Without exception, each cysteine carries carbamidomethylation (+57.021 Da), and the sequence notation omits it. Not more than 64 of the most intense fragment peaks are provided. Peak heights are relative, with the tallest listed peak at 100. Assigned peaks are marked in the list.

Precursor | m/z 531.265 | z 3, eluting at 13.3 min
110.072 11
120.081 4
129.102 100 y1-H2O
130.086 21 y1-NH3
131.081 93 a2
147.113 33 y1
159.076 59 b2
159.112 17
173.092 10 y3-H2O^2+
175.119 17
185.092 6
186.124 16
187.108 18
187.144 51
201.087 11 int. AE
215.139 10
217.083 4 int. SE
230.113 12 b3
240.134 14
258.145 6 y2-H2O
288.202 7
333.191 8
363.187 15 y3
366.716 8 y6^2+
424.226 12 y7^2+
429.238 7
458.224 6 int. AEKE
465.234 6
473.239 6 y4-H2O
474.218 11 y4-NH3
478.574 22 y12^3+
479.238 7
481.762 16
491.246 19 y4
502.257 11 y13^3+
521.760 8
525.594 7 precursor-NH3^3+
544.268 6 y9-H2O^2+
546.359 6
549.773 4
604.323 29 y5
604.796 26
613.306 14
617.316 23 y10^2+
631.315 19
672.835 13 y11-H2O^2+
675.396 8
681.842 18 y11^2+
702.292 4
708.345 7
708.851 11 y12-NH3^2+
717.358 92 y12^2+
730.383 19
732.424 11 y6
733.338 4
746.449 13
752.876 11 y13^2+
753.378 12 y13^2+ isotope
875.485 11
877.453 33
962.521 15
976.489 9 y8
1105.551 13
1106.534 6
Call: SAAEKEEDKIQSEK
Probability correct: 99%
PTMs: none
Formula: C65H110N18O28
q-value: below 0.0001
Observed mass: 1590.773 Da
Residues whose order the peaks leave open: K5-E6, S12-E13

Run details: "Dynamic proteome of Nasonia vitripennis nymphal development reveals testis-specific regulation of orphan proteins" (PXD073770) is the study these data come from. The analysed material came from Nasonia vitripennis. The proteins were cleaved with trypsin. Instrument of acquisition: Q Exactive HF.